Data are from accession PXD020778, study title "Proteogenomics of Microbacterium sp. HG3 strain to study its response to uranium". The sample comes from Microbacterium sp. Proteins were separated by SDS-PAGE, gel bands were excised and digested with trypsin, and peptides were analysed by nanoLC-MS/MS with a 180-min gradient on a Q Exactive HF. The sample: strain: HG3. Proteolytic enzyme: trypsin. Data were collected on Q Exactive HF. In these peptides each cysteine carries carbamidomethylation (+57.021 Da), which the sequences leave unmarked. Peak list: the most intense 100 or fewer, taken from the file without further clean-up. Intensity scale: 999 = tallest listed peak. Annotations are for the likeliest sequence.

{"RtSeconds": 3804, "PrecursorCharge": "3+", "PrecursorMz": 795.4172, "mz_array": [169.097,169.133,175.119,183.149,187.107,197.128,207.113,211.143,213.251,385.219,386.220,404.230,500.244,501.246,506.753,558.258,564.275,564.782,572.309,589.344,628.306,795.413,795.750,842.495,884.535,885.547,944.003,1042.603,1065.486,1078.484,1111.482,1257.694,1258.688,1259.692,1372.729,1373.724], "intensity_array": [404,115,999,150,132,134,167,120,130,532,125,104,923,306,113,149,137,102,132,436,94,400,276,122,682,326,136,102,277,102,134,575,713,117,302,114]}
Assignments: y1 175.119, y5 589.344, y8 884.535, y10 1042.603, y13 1257.694, y14 1372.729, b3 385.219, b4 500.244, b10++ 564.275, y3-NH3 404.230, prec+++ 795.413, int(AP) 169.097, int(PV-CO) 169.133, int(PV) 197.128, b3 M+1 386.220, b4 M+1 501.246, b10++ M+1 564.782, prec+++ M+1 795.750, y13 M+1 1258.688, y13 M+2 1259.692, y14 M+1 1373.724
Peptide call: RIDDALRGDDSGASAPVVPAFVR
Match probability: 90%
Competing matches: none
PTMs: none; Calculated monoisotopic mass: 2383.2244 Da; Explained intensity: 77%; Cleavages seen: 8 of 22; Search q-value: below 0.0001; Stretches of unproven order: R1-D3, A5-D9, S11-A13, S14-A15, P16-V18, P19-V22